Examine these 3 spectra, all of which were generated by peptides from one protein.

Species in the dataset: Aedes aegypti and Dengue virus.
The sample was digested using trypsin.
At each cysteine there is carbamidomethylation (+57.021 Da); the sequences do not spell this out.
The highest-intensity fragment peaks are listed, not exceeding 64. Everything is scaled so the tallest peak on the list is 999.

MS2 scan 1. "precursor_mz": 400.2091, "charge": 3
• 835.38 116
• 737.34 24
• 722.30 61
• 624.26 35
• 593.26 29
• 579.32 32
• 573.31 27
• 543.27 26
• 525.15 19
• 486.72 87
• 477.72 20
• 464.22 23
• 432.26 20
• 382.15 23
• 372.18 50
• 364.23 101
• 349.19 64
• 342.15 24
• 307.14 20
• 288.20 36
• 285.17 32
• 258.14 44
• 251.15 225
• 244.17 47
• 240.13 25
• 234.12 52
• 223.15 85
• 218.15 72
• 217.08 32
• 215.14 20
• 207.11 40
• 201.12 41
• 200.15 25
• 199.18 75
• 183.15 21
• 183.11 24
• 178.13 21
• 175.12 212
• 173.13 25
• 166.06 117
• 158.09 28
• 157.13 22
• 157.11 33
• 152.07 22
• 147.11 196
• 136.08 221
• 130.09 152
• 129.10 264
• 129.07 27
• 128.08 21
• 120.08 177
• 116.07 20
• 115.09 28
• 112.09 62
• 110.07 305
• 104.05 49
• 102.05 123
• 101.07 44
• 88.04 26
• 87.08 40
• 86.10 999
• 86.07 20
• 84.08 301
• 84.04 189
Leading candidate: IIHLEEDMAK (prob. 0.99)
Identified fragments: 84.04 -> immonium E-H2O, 84.08 -> immonium K-NH3, 86.10 -> immonium L/I, 88.04 -> immonium D, 102.05 -> immonium E, 104.05 -> immonium M, 110.07 -> immonium H, 129.10 -> y1-H2O, 130.09 -> y1-NH3, 147.11 -> y1, 199.18 -> a2, 201.12 -> y2-NH3, 218.15 -> y2, 223.15 -> internal IH-CO, 251.15 -> internal IH, 349.19 -> y3, 364.23 -> b3, 372.18 -> internal LEE, 464.22 -> y4, 477.72 -> y8-H2O²⁺, 486.72 -> y8²⁺, 543.27 -> y9²⁺, 593.26 -> y5, 722.30 -> y6, 835.38 -> y7

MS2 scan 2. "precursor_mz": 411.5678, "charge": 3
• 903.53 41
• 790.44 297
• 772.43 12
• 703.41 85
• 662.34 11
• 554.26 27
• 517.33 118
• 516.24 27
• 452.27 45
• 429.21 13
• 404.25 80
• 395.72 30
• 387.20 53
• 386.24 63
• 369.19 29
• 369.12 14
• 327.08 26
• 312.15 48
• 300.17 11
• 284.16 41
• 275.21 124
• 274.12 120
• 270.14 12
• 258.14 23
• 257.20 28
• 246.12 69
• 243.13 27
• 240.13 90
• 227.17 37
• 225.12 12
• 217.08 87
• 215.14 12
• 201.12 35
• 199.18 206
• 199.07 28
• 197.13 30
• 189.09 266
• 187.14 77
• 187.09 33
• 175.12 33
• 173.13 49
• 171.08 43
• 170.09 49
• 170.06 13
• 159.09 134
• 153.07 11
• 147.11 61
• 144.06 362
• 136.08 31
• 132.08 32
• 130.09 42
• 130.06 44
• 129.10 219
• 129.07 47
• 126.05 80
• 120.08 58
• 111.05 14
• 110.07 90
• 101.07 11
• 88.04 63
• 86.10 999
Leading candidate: DTIISWLEKK (prob. 0.99)
Identified fragments: 86.10 -> immonium L/I, 88.04 -> a1, 129.10 -> y1-H2O, 130.09 -> y1-NH3, 147.11 -> y1, 159.09 -> immonium W, 173.13 -> internal IS-CO, 187.14 -> internal TI-CO, 189.09 -> a2, 197.13 -> internal TI-H2O, 199.07 -> b2-H2O, 199.18 -> internal II-CO, 201.12 -> internal IS, 215.14 -> internal TI, 217.08 -> b2, 225.12 -> internal LE-H2O, 227.17 -> internal II, 240.13 -> internal EK-H2O, 243.13 -> internal LE, 246.12 -> internal SW-CO, 257.20 -> y2-H2O, 258.14 -> internal EK, 274.12 -> internal SW, 275.21 -> y2, 300.17 -> internal WL, 312.15 -> b3-H2O, 369.19 -> internal ISW-H2O, 386.24 -> y3-H2O, 387.20 -> internal ISW, 395.72 -> y6²⁺, 404.25 -> y3, 429.21 -> internal WLE, 452.27 -> y7²⁺, 516.24 -> internal SWLE, 517.33 -> y4, 703.41 -> y5, 772.43 -> y6-H2O, 790.44 -> y6, 903.53 -> y7

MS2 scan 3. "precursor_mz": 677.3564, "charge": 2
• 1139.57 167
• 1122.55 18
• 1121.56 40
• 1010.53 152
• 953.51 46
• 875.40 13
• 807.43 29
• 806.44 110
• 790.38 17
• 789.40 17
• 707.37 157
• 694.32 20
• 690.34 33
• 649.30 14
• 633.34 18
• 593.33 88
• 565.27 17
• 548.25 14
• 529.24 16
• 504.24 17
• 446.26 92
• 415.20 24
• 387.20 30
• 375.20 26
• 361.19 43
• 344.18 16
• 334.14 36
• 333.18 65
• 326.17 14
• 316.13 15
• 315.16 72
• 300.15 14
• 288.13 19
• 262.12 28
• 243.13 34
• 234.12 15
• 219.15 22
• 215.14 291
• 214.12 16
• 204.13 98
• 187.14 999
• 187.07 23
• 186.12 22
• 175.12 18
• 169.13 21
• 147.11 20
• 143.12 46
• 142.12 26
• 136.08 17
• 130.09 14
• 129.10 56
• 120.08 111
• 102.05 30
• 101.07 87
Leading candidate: TLEGFVNFLEGK (prob. 0.99)
Identified fragments: 102.05 -> immonium E, 120.08 -> immonium F, 129.10 -> y1-H2O, 130.09 -> y1-NH3, 147.11 -> y1, 186.12 -> y2-H2O, 187.07 -> internal EG, 187.14 -> a2, 204.13 -> y2, 214.12 -> internal VN, 215.14 -> b2, 234.12 -> internal NF-CO, 243.13 -> internal LE, 262.12 -> internal NF, 300.15 -> internal LEG, 315.16 -> y3-H2O, 316.13 -> internal EGF-H2O, 326.17 -> b3-H2O, 333.18 -> y3, 334.14 -> internal EGF, 344.18 -> b3, 361.19 -> internal FVN, 375.20 -> internal NFL, 446.26 -> y4, 504.24 -> internal NFLE, 593.33 -> y5, 690.34 -> y6-NH3, 707.37 -> y6, 806.44 -> y7, 953.51 -> y8, 1010.53 -> y9, 1121.56 -> y10-H2O, 1122.55 -> y10-NH3, 1139.57 -> y10

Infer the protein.
Protein disulfide-isomerase (5565441, Q1HR78, Aedes aegypti).

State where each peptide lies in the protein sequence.
DTIISWLEKK (125-134), IIHLEEDMAK (319-328), TLEGFVNFLEGK (463-474).

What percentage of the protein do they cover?
Sequence coverage is 6% (32 of 494 residues).